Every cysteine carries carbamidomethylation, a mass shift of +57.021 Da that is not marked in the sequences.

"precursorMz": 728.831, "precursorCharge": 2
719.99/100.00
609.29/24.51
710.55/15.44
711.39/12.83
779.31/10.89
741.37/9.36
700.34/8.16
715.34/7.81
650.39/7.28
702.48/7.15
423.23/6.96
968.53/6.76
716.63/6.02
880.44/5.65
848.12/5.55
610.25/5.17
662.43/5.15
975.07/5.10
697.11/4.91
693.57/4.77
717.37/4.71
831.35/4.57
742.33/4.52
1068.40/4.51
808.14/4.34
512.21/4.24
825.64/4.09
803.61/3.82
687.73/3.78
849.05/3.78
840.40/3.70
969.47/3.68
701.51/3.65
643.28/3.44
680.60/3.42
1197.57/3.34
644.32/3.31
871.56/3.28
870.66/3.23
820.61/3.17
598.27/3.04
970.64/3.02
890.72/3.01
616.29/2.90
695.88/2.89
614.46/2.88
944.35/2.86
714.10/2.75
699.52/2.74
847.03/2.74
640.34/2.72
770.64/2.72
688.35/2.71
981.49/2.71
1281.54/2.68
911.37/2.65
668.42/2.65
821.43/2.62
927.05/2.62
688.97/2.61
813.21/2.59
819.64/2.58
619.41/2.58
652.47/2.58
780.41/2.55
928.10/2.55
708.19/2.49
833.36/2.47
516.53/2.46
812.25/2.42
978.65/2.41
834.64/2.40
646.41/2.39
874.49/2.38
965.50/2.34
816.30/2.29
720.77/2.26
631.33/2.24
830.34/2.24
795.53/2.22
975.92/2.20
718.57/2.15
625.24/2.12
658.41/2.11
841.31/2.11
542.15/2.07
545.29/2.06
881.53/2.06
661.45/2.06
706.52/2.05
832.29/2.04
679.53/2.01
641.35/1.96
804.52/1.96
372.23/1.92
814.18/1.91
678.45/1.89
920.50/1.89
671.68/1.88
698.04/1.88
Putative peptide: QMESTTGIWTM[Oxidation]R, fairly high
Formula: C60H97N17O21S2
Intensity explained: 9%
Cleavages seen: 4 of 11
Observed mass: 1455.647 Da
Peak identities: 545.29 y4-CH4SO; 609.29 y4; 830.34 b8-H2O; 831.35 b8-NH3; 880.44 y7; 981.49 y8; 1197.57 y10

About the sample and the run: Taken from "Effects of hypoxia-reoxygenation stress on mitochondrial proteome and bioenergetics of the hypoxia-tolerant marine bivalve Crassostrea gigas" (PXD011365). In terms of species, the sample is from Magallana gigas. Sample details: material: gill mitochondria; extract: phosphoprotein-enriched mitochondrial proteins. Digest: trypsin.